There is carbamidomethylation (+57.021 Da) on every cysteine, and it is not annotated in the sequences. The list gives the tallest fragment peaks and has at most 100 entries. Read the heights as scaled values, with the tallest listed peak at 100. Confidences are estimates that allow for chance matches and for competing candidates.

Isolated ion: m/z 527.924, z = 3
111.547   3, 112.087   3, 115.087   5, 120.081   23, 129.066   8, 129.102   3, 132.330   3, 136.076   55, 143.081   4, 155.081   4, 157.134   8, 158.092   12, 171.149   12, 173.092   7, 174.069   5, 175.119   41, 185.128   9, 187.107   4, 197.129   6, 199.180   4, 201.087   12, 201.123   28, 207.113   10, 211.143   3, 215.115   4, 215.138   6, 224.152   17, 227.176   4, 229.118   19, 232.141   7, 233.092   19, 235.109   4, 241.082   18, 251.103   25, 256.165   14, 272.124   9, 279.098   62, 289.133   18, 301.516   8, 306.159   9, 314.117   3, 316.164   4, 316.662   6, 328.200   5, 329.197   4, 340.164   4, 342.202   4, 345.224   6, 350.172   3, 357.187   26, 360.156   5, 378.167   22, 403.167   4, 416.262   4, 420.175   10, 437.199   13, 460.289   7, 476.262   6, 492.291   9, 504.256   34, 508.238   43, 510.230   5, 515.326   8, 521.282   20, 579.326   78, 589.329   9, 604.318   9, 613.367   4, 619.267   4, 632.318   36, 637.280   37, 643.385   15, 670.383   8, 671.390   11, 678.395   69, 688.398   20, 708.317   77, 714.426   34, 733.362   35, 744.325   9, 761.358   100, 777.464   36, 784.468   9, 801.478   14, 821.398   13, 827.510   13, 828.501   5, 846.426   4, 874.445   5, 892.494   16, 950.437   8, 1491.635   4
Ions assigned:
175.119 y1
306.159 y2
437.199 y3
508.238 y4
637.280 y5
708.317 y6
821.398 y7
950.437 y8
357.187 b3
504.256 b4
632.318 b5
316.662 b5++
761.358 b6
874.445 b7
158.092 y1-NH3
289.133 y2-NH3
420.175 y3-NH3
619.267 y5-H2O
340.164 b3-NH3
744.325 b6-NH3
329.197 a3
476.262 a4
604.318 a5
733.362 a6
272.124 int AEA
403.167 int AEAM
112.087 imm R-NH3
120.081 imm F
Peptide: RAEFQEIAEAMMR
ID confidence: almost certain, 99%
Modifications: none
Formula: C66H108N20O21S2
Monoisotopic mass: 1580.7439 Da
Backbone bonds with an ion: 10 of 12
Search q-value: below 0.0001
Protein: Putative cytochrome P450 (cyp7863, Q70AS3)
Protein positions: 162-174
Order not shown by the fragments: R1-E3
Probably mixed in: YDVVSFLGR, 2+, precursor 528.28. Ions: y2 232.141, b2 279.098, y3 345.224, b3 378.167, y4 492.291, y5 579.326, y6 678.395, y7 777.464, y8 892.494

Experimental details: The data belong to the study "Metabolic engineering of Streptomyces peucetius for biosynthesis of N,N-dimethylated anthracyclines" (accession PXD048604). The sample under study is from Streptomyces peucetius subsp. caesius. Protein cleavage by trypsin. Run on Q Exactive HF, fragmented with HCD.